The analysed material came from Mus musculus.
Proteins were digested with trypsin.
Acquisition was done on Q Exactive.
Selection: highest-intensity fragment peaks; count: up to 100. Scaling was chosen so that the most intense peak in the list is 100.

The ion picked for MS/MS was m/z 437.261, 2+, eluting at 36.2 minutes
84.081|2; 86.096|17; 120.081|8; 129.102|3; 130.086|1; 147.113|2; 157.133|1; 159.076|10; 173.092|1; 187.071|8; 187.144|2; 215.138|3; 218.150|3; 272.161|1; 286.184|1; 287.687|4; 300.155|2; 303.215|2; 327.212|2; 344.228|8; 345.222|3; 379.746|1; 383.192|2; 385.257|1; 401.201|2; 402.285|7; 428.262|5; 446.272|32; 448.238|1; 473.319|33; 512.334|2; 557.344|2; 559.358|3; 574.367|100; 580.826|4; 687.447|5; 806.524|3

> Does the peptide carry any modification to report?
None to report.

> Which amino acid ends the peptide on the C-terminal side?
The residue is lysine (K).

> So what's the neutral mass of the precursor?
Neutral mass: 872.507 Da; formula: (m/z − 1.00728) × 2.

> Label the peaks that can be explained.
147.113 [y_1], 303.215 [y_2], 402.285 [y_3], 473.319 [y_4], 574.367 [y_5], 287.687 [y_5^2+], 687.447 [y_6], 344.228 [y_6^2+], 379.746 [y_7^2+], 187.071 [b_2], 300.155 [b_3], 401.201 [b_4], 129.102 [y_1-H2O], 130.086 [y_1-NH3], 286.184 [y_2-NH3], 385.257 [y_3-NH3], 557.344 [y_5-NH3], 383.192 [b_4-H2O], 159.076 [a_2], 272.161 [a_3], 428.262 [p-H2O^2+], 173.092 [internal TA], 187.144 [internal IT-CO], 215.138 [internal IT], 327.212 [internal AVR], 84.081 [Imm-K-NH3], 86.096 [Imm-L/I]

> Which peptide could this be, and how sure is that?
DAITAVRK
Confidence: 0.99

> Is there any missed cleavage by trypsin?
1, on the C-terminal side of R7.